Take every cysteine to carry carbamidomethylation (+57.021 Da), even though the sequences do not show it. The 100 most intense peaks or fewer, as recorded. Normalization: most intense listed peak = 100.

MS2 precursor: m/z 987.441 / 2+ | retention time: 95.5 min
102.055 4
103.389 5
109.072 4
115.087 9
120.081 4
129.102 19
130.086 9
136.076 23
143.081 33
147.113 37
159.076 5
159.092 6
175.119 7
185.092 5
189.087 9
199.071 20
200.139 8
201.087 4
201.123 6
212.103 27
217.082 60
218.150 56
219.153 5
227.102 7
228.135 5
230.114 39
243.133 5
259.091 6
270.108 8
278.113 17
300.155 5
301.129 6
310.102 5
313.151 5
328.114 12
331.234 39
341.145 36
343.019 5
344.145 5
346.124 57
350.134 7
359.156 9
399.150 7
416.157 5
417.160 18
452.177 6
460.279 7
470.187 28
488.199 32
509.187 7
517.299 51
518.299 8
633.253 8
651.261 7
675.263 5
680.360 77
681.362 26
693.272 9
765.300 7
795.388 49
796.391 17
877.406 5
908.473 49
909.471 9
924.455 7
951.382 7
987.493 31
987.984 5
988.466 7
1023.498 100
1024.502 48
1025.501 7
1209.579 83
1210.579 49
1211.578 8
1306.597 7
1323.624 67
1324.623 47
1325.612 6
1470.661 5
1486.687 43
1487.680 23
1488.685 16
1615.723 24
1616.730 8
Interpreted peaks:
  1023.50 y9
  1209.58 y10
  680.36 y6
  1323.62 y11
  217.08 int SE
  346.12 int SEE
  218.15 y2
  517.30 y5
  795.39 y7
  1210.58 y10 M+1
  908.47 y8
  1024.50 y9 M+1
  1324.62 y11 M+1
  1486.69 y12
  331.23 y3
  230.11 b3
  147.11 y1
  341.15 b4-H2O
  143.08 b2
  488.20 b5
  470.19 b5-H2O
  212.10 b3-H2O
  681.36 y6 M+1
  1615.72 y13
  1487.68 y12 M+1
  136.08 imm Y
  199.07 int SE-H2O
  129.10 y1-H2O
  417.16 int ASEE
  796.39 y7 M+1
  278.11 int YN
  1488.69 y12 M+2
  328.11 int SEE-H2O
  189.09 int SE-CO
  115.09 a2
  359.16 b4
  130.09 y1-NH3
  909.47 y8 M+1
  1616.73 y13 M+1
  518.30 y5 M+1
  633.25 b6-H2O
  200.14 y2-H2O
  1211.58 y10 M+2
  1306.60 y11-NH3
  951.38 b8
  509.19 int SEEY
  1025.50 y9 M+2
  765.30 b7
  350.13 int YGE
  651.26 b6
  460.28 y4
  301.13 int NW
  159.09 imm W
  259.09 int EE
  201.12 y2-NH3
  300.16 int GEI
  416.16 int NWD
  344.15 int DLN(+0.98)
  219.15 y2 M+1
  243.13 int EI
  159.08 int AS
  102.06 imm E
Possible identities:
#1 AASEEYNWDLN(+0.98)YGEIAK: 0.99
Modified residues: deamidation on N11 | Calculated monoisotopic mass: 1972.8691 Da | Backbone bonds with an ion: 15 of 16 | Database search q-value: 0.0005 | Neutral mass: 1972.867 Da

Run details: Proteins were cut into peptides with trypsin. MS used: Q Exactive HF.